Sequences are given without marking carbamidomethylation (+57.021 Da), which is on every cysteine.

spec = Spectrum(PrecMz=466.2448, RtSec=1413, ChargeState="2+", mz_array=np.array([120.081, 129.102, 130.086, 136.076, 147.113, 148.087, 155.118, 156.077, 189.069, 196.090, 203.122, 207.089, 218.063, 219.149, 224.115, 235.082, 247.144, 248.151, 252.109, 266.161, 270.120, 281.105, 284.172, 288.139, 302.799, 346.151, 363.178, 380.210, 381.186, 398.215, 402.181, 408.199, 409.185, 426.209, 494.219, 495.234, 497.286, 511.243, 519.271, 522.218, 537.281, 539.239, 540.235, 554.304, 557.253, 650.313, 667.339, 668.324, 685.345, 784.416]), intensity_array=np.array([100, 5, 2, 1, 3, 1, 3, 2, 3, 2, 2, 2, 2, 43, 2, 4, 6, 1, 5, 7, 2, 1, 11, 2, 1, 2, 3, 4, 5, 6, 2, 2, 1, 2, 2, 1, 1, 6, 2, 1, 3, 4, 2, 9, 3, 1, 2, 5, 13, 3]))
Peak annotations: 147.11 (y1 +K), 284.17 (y2 +H), 398.22 (y3 +N), 497.29 (y4 +V), 554.30 (y5 +G), 685.35 (y6 +M), 784.42 (y7 +V), 247.14 (b2 +FV), 129.10 (y1-H2O), 130.09 (y1-NH3), 266.16 (y2-H2O), 381.19 (y3-NH3), 537.28 (y5-NH3), 668.32 (y6-NH3), 219.15 (a2), 189.07 (internal MG), 224.12 (internal NH-CO), 252.11 (internal NH), 288.14 (internal VMG), 402.18 (internal MGVN), 408.20 (internal GVNH), 120.08 (immonium F)
Leading candidate: FVMGVNHK
Conf.: almost certain, 99%
Elemental formula: C42H66N12O10S | Monoisotopic mass: 930.4746 Da | Explained intensity: 80% | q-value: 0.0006 | Observed mass: 930.475 Da | Cleavage: one end was not made by the enzyme

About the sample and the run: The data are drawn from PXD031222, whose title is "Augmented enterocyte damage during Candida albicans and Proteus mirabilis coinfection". Organisms in this study: Candida albicans and Proteus mirabilis HI4320. Recorded for this sample: strain: HI4320; medium: KBM cell culture medium; treatment: none (unconditioned medium); time: 5 h. Enzymatic digestion was performed using trypsin. Instrument | Q Exactive HF.